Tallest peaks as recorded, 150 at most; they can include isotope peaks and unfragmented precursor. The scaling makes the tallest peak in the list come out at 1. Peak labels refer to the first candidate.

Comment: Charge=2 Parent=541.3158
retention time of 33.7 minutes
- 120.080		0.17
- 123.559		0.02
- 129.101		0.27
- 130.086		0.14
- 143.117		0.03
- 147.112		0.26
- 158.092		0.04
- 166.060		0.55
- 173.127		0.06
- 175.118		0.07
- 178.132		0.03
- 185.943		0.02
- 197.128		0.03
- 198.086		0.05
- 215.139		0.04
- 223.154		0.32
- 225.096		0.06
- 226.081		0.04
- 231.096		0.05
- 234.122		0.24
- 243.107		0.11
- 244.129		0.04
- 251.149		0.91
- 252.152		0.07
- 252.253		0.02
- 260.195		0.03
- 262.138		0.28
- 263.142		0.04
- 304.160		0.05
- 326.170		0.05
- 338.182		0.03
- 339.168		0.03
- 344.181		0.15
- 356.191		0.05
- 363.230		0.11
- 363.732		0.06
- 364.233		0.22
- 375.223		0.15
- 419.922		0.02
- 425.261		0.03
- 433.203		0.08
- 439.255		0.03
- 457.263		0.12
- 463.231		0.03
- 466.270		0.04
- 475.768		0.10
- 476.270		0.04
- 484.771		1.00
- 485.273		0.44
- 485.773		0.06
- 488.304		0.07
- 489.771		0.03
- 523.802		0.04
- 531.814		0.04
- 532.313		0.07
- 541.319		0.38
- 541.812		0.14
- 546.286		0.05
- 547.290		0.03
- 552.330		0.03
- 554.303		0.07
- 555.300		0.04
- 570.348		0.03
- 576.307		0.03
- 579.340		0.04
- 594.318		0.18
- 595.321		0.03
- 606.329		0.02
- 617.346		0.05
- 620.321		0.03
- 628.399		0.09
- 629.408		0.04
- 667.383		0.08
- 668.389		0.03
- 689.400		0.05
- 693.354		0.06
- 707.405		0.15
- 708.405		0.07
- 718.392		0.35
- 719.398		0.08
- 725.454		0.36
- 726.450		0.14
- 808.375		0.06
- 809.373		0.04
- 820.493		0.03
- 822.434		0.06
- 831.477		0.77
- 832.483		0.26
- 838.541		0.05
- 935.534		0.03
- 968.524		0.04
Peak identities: 147.112 [y1 +K] | 262.138 [y2 +D] | 375.223 [y3 +I] | 488.304 [y4 +I] | 617.346 [y5 +E] | 718.392 [y6 +T] | 831.477 [y7 +L] | 484.771 [y8^2 +H] | 251.149 [b2 +IH] | 364.233 [b3 +L] | 594.318 [b5 +TE] | 707.405 [b6 +I] | 820.493 [b7 +I] | 129.101 [y1-H2O] | 130.086 [y1-NH3] | 244.129 [y2-H2O] | 475.768 [y8-H2O^2] | 576.307 [b5-H2O] | 689.400 [b6-H2O] | 223.154 [a2] | 532.313 [precursor-H2O^2] | 197.128 [LT-H2O internal] | 215.139 [LT internal] | 231.096 [TE internal] | 326.170 [LTE-H2O internal] | 344.181 [LTE internal] | 457.263 [LTEI internal] | 252.152 [b2 isotope] | 263.142 [y2 isotope] | 476.270 [y8-H2O^2 isotope] | 485.273 [y8^2 isotope] | 485.773 [y8^2 2nd isotope] | 595.321 [b5 isotope] | 708.405 [b6 isotope] | 719.398 [y6 isotope] | 832.483 [y7 isotope]
Candidate sequences:
1. IHLTEIIDK, probability 0.99
Mods: none; Precursor error: -0.8 ppm; Share of listed intensity explained: 63%; Bond coverage: 8 of 8; Taxon: Caenorhabditis elegans; Order not fixed by the main ion series: none

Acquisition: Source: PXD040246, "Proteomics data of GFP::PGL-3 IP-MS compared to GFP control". Sample from Caenorhabditis elegans. Sample conditions: material: embryos; treatment: heat stress (26 °C); extract: GFP-Trap immunoprecipitation. Peptides were generated by digestion with trypsin. Instrument: Orbitrap Exploris 480 (fragmentation by HCD).